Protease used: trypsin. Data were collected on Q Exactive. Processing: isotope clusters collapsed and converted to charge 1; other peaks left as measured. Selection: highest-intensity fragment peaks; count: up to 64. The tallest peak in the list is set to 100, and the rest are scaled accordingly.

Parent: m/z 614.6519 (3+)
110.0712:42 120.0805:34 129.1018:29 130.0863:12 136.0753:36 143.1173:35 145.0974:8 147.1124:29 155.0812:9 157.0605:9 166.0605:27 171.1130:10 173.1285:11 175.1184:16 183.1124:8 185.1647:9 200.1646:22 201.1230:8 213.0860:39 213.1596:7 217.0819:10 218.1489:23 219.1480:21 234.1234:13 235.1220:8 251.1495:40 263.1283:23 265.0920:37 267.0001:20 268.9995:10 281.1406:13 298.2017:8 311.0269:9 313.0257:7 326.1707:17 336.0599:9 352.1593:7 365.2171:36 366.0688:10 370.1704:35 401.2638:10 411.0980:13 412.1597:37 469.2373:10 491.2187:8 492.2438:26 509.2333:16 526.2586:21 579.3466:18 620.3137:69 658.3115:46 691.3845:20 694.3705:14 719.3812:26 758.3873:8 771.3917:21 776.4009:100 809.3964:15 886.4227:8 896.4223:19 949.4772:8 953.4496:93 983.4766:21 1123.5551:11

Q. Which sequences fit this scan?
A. IHPGTNVGIGSDDTLFAK
Conf.: 99%

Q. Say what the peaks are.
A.
110.0712 imm H
120.0805 imm F
129.1018 y1-H2O
130.0863 y1-NH3
143.1173 GI-CO internal
147.1124 y1
155.0812 PG internal
171.1130 GI internal
183.1124 y3++
201.1230 y2-NH3
217.0819 DT internal
218.1489 y2
251.1495 b2
365.2171 y3
370.1704 PGTN internal
469.2373 PGTNV internal
526.2586 PGTNVG internal
579.3466 y5
620.3137 b6
691.3845 a7
694.3705 y6
719.3812 b7
758.3873 b8-H2O
776.4009 b8
809.3964 y7
896.4223 y8
953.4496 y9
1123.5551 y11

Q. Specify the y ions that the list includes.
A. y1, y2, y3, y5, y6, y7, y8, y9 and y11.

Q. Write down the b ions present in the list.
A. b2, b6, b7 and b8.

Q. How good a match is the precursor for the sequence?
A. The expected m/z is 614.6513, making the error +1.1 ppm.